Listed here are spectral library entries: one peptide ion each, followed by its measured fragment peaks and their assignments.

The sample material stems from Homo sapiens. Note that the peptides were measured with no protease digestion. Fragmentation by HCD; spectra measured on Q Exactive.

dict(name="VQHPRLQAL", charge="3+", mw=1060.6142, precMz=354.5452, m_z=[113.227, 113.238, 117.102, 123.251, 132.102, 133.404, 193.138, 200.507, 203.139, 211.108, 220.119, 221.103, 228.134, 248.114, 249.098, 266.125, 277.836, 287.168, 294.120, 302.688, 309.677, 316.684, 338.207, 347.182, 352.201, 357.711, 358.205, 365.193, 366.220, 372.203, 374.731, 381.216, 381.283, 391.173, 407.720, 412.730, 416.251, 430.248, 443.255, 451.768, 457.252, 464.261, 465.768, 467.310, 472.773, 495.303, 521.322, 538.345, 566.339, 604.366, 632.361, 675.406, 680.408, 686.374, 697.435, 703.401, 731.435, 844.874, 859.492, 860.493], rel=[7, 8, 43, 8, 100, 6, 21, 7, 17, 31, 15, 24, 46, 21, 36, 8, 56, 16, 10, 13, 26, 39, 18, 17, 16, 15, 16, 49, 15, 26, 22, 9, 7, 8, 12, 13, 23, 94, 16, 9, 11, 9, 36, 29, 11, 43, 11, 28, 50, 17, 64, 16, 14, 11, 31, 26, 10, 8, 9, 13], ann=["", "", "", "", "y1", "", "", "", "y2", "b2-NH3", "", "", "b2", "", "", "", "", "", "", "", "b5++", "", "", "b3-H2O", "", "b6-NH3++", "", "b3", "b6++", "", "", "", "", "", "", "", "", "b7++", "", "", "b8-NH3++", "", "b8++", "", "", "PRLQ internal", "", "", "PRLQA internal", "", "", "", "y6-NH3", "", "y6", "", "b6", "", "b7", ""])
Certainty: confident

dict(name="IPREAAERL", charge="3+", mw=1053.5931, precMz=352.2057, m_z=[110.071, 112.087, 115.087, 116.070, 120.081, 123.117, 129.102, 130.050, 130.065, 130.086, 132.102, 136.076, 143.094, 143.118, 151.091, 156.077, 156.102, 157.108, 157.133, 159.092, 159.113, 173.092, 175.119, 183.149, 187.108, 187.144, 193.139, 197.128, 199.108, 209.104, 211.144, 215.139, 217.082, 227.114, 231.657, 241.129, 243.147, 243.649, 245.150, 251.144, 251.646, 254.162, 258.157, 278.683, 286.152, 286.627, 288.203, 308.515, 309.677, 314.195, 314.509, 322.186, 324.129, 334.142, 334.166, 336.555, 340.197, 341.229, 341.255, 342.699, 343.134, 345.886, 347.186, 366.194, 396.261, 401.178, 401.287, 405.715, 406.753, 414.720, 417.244, 422.735, 441.246, 445.254, 454.240, 461.248, 461.784, 462.248, 462.286, 462.789, 470.791, 471.193, 471.262, 476.769, 487.264, 500.355, 504.292, 518.272, 528.293, 559.318, 571.393, 572.246, 589.354, 617.299, 631.356, 654.319, 688.364, 710.440, 714.432, 827.523], rel=[13, 5, 6, 2, 7, 12, 22, 2, 2, 2, 9, 8, 43, 4, 9, 17, 4, 2, 5, 2, 2, 3, 3, 6, 2, 2, 3, 2, 4, 2, 3, 6, 3, 7, 2, 2, 5, 13, 4, 10, 25, 2, 2, 2, 2, 2, 2, 7, 12, 3, 3, 3, 2, 4, 2, 5, 2, 2, 2, 3, 8, 4, 2, 2, 2, 5, 2, 3, 3, 39, 2, 3, 2, 2, 2, 2, 2, 6, 3, 11, 5, 2, 100, 2, 2, 3, 2, 8, 2, 2, 5, 5, 2, 2, 4, 3, 3, 2, 3, 3], ann=["", "R-NH3 immonium", "", "", "", "", "", "", "", "", "y1", "", "", "", "", "", "", "", "", "", "", "", "b3-H2O++", "a2", "", "", "", "", "", "", "b2", "", "", "", "", "", "", "", "", "", "", "", "", "", "", "", "y2", "", "", "", "y8+++", "", "", "", "", "", "", "", "", "", "", "", "", "", "", "", "", "", "", "", "y3", "y7++", "", "", "PREA internal", "", "", "", "", "", "", "", "y8++", "", "", "", "", "", "", "y5", "", "", "", "", "", "PREAAE internal", "y6", "", "", ""])
Certainty: confident